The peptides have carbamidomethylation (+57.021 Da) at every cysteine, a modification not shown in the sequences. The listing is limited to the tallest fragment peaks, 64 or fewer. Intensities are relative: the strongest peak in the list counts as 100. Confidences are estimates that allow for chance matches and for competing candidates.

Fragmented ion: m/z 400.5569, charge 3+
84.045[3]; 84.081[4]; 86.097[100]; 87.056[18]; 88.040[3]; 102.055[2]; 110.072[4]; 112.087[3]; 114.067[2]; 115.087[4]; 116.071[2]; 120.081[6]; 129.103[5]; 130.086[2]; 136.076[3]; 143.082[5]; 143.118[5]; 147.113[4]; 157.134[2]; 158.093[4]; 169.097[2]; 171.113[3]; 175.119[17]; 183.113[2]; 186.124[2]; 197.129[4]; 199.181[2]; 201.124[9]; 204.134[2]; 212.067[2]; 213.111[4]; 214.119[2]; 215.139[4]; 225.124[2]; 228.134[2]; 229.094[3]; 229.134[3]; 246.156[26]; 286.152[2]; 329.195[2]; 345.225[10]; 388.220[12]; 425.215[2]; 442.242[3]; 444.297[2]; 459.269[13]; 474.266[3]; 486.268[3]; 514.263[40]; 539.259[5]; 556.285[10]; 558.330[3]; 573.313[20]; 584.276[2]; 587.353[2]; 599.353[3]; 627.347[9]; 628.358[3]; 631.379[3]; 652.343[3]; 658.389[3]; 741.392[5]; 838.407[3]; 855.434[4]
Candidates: {"REDLLNNVAR": "99%"}
Molecular formula: C49H86N18O17
Calculated monoisotopic mass: 1198.6418 Da
Precursor error: +5.9 ppm
Share of listed intensity explained: 72%
Bonds covered: 7 of 9
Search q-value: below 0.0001
Protein match: 4-aminobutyrate aminotransferase, mitochondrial (Abat, P61922)
Residues: 401-410
Species: Mus musculus
Neutral mass: 1198.649 Da
Order taken from the database: R1-E2, D3-L4
Interpreted peaks:
mz,ion
84.045,Imm-E-H2O
86.097,Imm-L/I
87.056,Imm-N
88.040,Imm-D
102.055,Imm-E
112.087,Imm-R-NH3
143.118,VA-CO internal
158.093,y1-NH3
171.113,VA internal
175.119,y1
186.124,NV-CO internal
214.119,NV internal
228.134,LN internal
229.094,NN internal
246.156,y2
286.152,b2
345.225,y3
442.242,y4-NH3
459.269,y4
486.268,a4
514.263,b4
556.285,y5-NH3
573.313,y5
599.353,a5
627.347,b5
741.392,b6
838.407,b7-NH3
855.434,b7

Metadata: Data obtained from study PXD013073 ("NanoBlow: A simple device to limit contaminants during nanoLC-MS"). The analysed material came from Mus musculus. The study tests a simple gas-curtain device (NanoBlow) that keeps contaminant ions out of the mass spectrometer inlet during nanoLC-MS. A mouse brain tryptic digest was injected repeatedly at two peptide loads to follow contaminant build-up and peptide identifications over many injections. Recorded for this sample: material: brain tryptic digest; dose: 100 ng peptide injected. Enzymatic digestion was performed using trypsin. MS instrument: Q Exactive | fragmentation: HCD.